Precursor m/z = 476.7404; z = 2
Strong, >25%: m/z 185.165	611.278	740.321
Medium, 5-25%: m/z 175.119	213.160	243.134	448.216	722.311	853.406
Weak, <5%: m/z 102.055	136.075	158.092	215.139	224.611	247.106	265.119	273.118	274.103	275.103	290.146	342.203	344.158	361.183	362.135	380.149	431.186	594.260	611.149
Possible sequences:
1) VIEYSADR (0.99)
Modified residues: none
Chemical formula: C41H65N11O15
Monoisotopic mass: 951.4662 Da
Share of listed intensity explained: 97%
Bond coverage: 7 of 7
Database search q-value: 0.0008
Observed mass: 951.466 Da
Cleavage: one end was not made by the enzyme
Order taken from the database: none
Labelled peaks:
y(1) 175.119
y(2) 290.146
y(3) 361.183
y(4) 448.216
y(4)^2 224.611
y(5) 611.278
y(6) 740.321
y(7) 853.406
b(2) 213.160
b(3) 342.203
y(1)-NH3 158.092
y(2)-NH3 273.118
y(3)-NH3 344.158
y(4)-NH3 431.186
y(6)-H2O 722.311
a(2) 185.165
internal IE-CO 215.139
internal IE 243.134
internal SAD 274.103
E immonium 102.055
Y immonium 136.075

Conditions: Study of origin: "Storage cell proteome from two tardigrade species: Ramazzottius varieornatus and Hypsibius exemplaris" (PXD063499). Species in the dataset: Ramazzottius varieornatus and Hypsibius exemplaris. Sample details: material: storage cells; treatment: starved 48 h. Digestion of the proteins employed trypsin. The instrument in this experiment was Orbitrap Exploris 480; ions were fragmented by HCD.